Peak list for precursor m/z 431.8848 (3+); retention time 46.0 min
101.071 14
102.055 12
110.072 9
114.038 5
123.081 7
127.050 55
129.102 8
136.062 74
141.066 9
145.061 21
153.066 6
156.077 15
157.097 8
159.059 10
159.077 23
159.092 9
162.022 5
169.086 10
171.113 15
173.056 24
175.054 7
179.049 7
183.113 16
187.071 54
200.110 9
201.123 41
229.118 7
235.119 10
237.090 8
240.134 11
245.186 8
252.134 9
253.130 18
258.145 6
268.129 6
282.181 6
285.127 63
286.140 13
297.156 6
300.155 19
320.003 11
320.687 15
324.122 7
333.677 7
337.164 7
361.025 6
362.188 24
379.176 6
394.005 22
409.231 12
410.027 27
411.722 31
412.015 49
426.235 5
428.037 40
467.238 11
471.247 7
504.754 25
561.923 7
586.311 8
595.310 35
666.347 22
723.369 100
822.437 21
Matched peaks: 102.055 is E immonium; 110.072 is H immonium; 145.061 is a2; 156.077 is y1; 159.092 is W immonium; 173.056 is b2; 235.119 is y2-H2O; 253.130 is y2; 258.145 is a3; 268.129 is b3-H2O; 286.140 is b3; 300.155 is int LGE; 333.677 is y5++; 362.188 is y6++; 409.231 is y3; 411.722 is y7++; 467.238 is y8-H2O++; 471.247 is int GAWR; 504.754 is y9++; 595.310 is y4; 666.347 is y5; 723.369 is y6; 822.437 is y7
Peptide matches: {"GDLGEVGAWRPH": 0.99}
Monoisotopic mass: 1292.6262 Da | Matched intensity: 39% | Protein's organism: Mus musculus | Residues the ladder does not order: G1-D2, G4-E5

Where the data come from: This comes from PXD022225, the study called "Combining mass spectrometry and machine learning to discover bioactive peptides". The sample was obtained from Mus musculus. Recorded for this sample: material: brain; strain: C57BL/KS; genotype: Lepr db/+; health: lean control; time: age 15 weeks. Which protease was used? None; the peptides were measured undigested. The technique used to fragment the peptides was HCD.